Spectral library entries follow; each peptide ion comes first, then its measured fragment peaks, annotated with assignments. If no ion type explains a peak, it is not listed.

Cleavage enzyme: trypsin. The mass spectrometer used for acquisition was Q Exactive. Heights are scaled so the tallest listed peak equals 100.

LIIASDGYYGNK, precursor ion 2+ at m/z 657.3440
199.181(100) = a2
227.176(55) = b2
136.076(40) = immonium Y
129.103(32) = y1-H2O
157.134(22) = int(IA-CO)
974.416(19) = y9
147.113(18) = y1
481.240(18) = y4
318.177(17) = y3
1087.504(16) = y10
185.129(15) = int(IA)
130.087(13) = y1-NH3
701.325(6) = y6
261.156(5) = y2
336.117(4) = int(DGY)
P(correct): 99%

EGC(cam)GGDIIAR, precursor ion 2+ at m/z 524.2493
701.396(100) = y7
133.043(53) = immonium C(cam)
472.325(49) = y4
644.374(31) = y6
175.120(28) = y1
169.061(28) = b2-H2O
246.156(27) = y2
329.091(25) = b3-H2O
359.240(23) = y3
587.351(15) = y5
102.055(7) = a1
861.425(6) = y8
343.162(6) = int(GGDI)
218.059(5) = int(GC(cam))
390.109(5) = int(C(cam)GGD)
386.115(4) = b4-H2O
229.130(4) = y2-NH3
158.093(2) = y1-NH3
286.140(2) = int(GDI)
P(correct): 99%